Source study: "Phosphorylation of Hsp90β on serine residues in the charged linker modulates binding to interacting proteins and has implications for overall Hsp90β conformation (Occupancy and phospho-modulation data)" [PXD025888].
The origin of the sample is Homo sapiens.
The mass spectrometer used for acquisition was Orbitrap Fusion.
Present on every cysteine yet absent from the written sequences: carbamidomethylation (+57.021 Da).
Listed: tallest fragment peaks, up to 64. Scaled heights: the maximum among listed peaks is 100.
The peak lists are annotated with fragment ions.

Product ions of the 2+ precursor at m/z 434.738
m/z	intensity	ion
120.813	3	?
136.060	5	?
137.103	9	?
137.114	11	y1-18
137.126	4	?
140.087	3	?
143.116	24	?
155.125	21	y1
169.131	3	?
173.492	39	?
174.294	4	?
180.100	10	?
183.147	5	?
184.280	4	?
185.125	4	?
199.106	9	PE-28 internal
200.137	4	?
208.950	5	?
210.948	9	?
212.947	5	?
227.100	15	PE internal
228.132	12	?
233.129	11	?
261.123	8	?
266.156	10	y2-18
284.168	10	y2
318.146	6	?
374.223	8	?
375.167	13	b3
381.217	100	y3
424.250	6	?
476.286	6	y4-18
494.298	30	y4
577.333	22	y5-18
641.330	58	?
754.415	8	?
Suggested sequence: ICTLPEK[+8.0142] (almost certain)
PTMs: a heavy SILAC label on K7; Chemical formula: C31[13C]6H65N7[15N]2O12S; Calculated mass: 867.4615 Da; Intensity explained: 49%; Protein: Protein FAM91A1 (FAM91A1, Q658Y4); Protein positions: 184-190; Species: Homo sapiens; Observed mass: 867.461 Da; Residues the ladder does not order: I1-T3